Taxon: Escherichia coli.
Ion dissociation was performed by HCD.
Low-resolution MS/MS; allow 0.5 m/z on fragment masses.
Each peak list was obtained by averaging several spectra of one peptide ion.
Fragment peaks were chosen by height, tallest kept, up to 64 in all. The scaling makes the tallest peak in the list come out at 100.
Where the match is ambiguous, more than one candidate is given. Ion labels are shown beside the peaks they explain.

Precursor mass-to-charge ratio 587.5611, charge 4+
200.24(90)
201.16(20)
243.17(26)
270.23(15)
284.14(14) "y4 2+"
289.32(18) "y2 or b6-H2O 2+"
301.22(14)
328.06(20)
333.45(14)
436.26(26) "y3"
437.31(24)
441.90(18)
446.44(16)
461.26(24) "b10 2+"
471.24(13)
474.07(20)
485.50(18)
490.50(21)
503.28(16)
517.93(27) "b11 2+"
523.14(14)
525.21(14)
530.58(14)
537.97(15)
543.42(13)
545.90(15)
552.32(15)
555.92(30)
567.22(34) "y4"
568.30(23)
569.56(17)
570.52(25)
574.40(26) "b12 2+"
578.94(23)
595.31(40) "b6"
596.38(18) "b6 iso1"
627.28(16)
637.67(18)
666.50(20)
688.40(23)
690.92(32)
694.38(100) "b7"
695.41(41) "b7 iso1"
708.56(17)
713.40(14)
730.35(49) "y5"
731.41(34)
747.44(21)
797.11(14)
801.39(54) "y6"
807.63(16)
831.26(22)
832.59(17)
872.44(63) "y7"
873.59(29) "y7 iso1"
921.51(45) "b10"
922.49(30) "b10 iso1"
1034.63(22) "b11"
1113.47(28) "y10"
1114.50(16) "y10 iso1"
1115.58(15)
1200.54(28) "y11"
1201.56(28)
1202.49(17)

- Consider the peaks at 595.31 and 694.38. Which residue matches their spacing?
  The interval measures 99.07 and matches valine (V), residue mass 99.07.

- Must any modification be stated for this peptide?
  Modifications to report: none.

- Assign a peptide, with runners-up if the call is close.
  HLADTGVLGGIISGAIAAYMFNR
P(correct): 0.99

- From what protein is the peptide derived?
  PTS system glucose-specific EIICB component (ptsG, P69786), residues 112 to 134.

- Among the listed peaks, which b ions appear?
  b6, b7, b10, b11 and b12.

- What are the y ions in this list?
  y3, y4, y5, y6, y7, y10 and y11.

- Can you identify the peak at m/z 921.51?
  m/z 921.51 = b10; the first 10 residues (HLADTGVLGG), charge 1+.